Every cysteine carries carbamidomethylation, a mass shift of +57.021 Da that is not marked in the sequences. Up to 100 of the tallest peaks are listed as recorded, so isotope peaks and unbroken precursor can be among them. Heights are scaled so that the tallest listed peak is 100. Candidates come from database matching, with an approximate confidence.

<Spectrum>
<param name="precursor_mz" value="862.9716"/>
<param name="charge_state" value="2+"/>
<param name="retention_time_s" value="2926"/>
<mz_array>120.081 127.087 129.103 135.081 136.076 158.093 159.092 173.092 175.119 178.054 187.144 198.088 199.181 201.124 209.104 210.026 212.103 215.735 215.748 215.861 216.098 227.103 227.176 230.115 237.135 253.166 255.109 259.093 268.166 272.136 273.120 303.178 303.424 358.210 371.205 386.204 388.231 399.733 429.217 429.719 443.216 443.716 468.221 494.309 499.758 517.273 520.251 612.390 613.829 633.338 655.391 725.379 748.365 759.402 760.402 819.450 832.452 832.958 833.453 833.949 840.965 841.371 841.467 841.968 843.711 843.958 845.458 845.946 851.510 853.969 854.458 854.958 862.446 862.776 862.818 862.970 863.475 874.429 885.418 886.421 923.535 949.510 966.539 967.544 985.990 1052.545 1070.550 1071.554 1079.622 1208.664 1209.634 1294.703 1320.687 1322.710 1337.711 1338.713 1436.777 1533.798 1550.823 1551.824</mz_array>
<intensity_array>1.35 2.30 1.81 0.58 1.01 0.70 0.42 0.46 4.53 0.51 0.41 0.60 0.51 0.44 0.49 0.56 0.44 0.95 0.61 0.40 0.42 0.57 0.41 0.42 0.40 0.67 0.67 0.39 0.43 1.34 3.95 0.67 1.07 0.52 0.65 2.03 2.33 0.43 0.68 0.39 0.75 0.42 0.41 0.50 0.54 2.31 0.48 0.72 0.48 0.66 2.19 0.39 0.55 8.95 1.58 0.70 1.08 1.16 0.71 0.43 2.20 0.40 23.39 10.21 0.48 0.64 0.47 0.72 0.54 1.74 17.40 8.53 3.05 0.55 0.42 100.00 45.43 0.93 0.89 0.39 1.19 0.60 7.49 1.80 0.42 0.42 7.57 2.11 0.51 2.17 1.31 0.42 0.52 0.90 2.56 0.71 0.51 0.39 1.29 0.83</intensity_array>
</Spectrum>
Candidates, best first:
#1 (carb)-TAGLLRPVDLEEVNR | 80%
#2 something unlisted | 20%
Peaks accounted for: 158.093 (y1-NH3), 175.119 (y1), 198.088 (b2-H2O), 199.181 (internal LL-CO), 216.098 (b2), 227.176 (internal LL), 255.109 (b3-H2O), 259.093 (internal EE), 272.136 (y2-NH3), 273.120 (b3), 358.210 (a4), 371.205 (y3-NH3), 386.204 (b4), 388.231 (y3), 517.273 (y4), 613.829 (y10++), 655.391 (b6), 759.402 (y6), 760.402 (y6 isotope), 851.510 (b8), 853.969 (p-H2O++), 854.458 (p-NH3++), 854.958 (p-NH3++ isotope), 862.970 (p++), 863.475 (p++ isotope), 874.429 (y7), 949.510 (b9-NH3), 966.539 (b9), 967.544 (b9 isotope), 1052.545 (y9-H2O), 1070.550 (y9), 1071.554 (y9 isotope), 1079.622 (b10), 1208.664 (b11), 1209.634 (y10-NH3), 1320.687 (b12-NH3), 1322.710 (y11-NH3), 1337.711 (b12), 1338.713 (b12 isotope), 1436.777 (b13), 1533.798 (b14-NH3), 1550.823 (b14), 1551.824 (b14 isotope)

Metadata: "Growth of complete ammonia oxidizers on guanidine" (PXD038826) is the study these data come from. The sample originates from Candidatus Nitrospira inopinata. Digestion was done with trypsin. The fragmentation method was HCD, and the measurements were made on Q Exactive HF.